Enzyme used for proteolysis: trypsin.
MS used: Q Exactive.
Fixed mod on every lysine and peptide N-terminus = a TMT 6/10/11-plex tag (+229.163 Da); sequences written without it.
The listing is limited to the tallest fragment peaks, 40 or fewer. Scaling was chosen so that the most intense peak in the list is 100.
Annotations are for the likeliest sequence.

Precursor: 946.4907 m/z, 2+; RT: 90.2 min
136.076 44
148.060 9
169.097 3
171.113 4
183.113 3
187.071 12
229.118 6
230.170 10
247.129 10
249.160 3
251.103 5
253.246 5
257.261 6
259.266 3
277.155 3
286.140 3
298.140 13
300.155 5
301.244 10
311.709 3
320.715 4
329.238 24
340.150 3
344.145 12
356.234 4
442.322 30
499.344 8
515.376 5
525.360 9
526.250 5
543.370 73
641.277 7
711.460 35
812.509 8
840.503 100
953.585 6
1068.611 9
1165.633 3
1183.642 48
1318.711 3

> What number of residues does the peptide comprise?
A total of 15 residues.

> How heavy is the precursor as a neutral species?
Applying (m/z − 1.00728) × 2 yields 1890.967 Da.

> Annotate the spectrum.
* 148.060 = y1 +E
* 247.129 = y2 +V
* 329.238 = b1 +V
* 442.322 = b2 +L
* 543.370 = b3 +T
* 711.460 = b5 +PA
* 840.503 = b6 +E
* 953.585 = b7 +I
* 1068.611 = b8 +D
* 1183.642 = b9 +D
* 229.118 = y2-H2O
* 525.360 = b3-H2O
* 1165.633 = b9-H2O
* 301.244 = a1
* 515.376 = a3
* 812.509 = a6
* 169.097 = internal PA
* 171.113 = internal LG
* 187.071 = internal GE
* 249.160 = internal YL-CO
* 277.155 = internal YL
* 286.140 = internal GEV
* 298.140 = internal PAE
* 300.155 = internal LGE
* 344.145 = internal IDD
* 526.250 = internal PAEID
* 641.277 = internal PAEIDD
* 136.076 = Y immonium
* 230.170 = intact tag

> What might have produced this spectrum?
VLTPAEIDDYLGEVE
Confidence: 99%

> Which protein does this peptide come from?
Proteasome subunit alpha type (KIW84_010262, A0A9D4YJD4, Pisum sativum), residues 221 to 235.

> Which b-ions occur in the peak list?
b1, b2, b3, b5, b6, b7, b8 and b9.

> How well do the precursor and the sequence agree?
The calculated m/z is 946.4905, so the error is +0.2 ppm.

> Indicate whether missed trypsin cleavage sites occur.
Zero missed sites.